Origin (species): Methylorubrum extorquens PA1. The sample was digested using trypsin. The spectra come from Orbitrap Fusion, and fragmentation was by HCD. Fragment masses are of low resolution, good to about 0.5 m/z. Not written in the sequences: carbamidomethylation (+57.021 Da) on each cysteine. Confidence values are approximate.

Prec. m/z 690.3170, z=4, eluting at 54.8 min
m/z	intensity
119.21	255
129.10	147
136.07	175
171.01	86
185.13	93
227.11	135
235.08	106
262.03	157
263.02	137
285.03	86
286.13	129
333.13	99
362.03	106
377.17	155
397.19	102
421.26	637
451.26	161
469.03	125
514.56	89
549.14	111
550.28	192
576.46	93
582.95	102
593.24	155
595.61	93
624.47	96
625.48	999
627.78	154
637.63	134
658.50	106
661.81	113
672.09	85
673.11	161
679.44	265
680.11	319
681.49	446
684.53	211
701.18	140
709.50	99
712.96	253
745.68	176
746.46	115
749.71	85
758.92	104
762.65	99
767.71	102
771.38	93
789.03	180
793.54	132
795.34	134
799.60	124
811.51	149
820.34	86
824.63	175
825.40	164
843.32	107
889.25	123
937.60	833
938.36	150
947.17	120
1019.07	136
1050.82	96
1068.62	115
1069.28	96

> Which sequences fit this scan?
* TCDFVVYPEAGHAFHADYRPSYR: 99%

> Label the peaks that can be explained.
136.07 (immonium Y), 262.03 (b2), 377.17 (b3), 421.26 (y6^2), 593.24 (y15^3), 625.48 (y16^3), 680.11 (y17^3 or b12-H2O^2), 712.96 (y18^3), 789.03 (y13^2 or b14-H2O^2), 824.63 (y14^2), 889.25 (y15^2), 937.60 (y16^2), 1019.07 (y17^2), 1068.62 (y18^2)

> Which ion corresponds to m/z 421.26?
That's y6^2 at m/z 421.26, in other words the last 6 residues (YRPSYR), charge 2+.

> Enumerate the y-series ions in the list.
y6, y14, y15, y16, y17 and y18.